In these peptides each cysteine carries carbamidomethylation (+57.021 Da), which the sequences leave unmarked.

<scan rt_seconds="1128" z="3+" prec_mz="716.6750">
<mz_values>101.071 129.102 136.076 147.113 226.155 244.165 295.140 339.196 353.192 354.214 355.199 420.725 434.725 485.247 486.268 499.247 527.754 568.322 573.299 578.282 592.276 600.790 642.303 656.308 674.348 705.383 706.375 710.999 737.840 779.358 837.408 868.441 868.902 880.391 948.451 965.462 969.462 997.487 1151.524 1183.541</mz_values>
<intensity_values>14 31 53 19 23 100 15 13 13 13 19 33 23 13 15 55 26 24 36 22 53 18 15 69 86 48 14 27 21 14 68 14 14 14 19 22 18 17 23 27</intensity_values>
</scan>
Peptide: GGPTVRHYEGEQYTSNQPK (99%)
Calculated mass: 2147.0032 Da
Precursor mass error: -0.0 ppm
Matched intensity: 87%
Backbone bonds with an ion: 13 of 18
Annotated peaks:
  147.113 y1
  244.165 y2
  486.268 y4
  573.299 y5
  674.348 y6
  837.408 y7
  965.462 y8
  1151.524 y10
  868.902 y14²⁺
  568.322 b6
  705.383 b7
  353.192 b7²⁺
  868.441 b8
  434.725 b8²⁺
  997.487 b9
  499.247 b9²⁺
  527.754 b10²⁺
  1183.541 b11
  592.276 b11²⁺
  656.308 b12²⁺
  737.840 b13²⁺
  129.102 y1-H2O
  226.155 y2-H2O
  354.214 y3-H2O
  355.199 y3-NH3
  948.451 y8-NH3
  295.140 b4-H2O
  779.358 b14-H2O²⁺
  880.391 b16-NH3²⁺
  710.999 precursor-NH3³⁺
  101.071 Imm-Q
  136.076 Imm-Y

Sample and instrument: Recorded for this sample: run type: standard. MS2 fragmentation method: HCD. Material: synthetic peptides.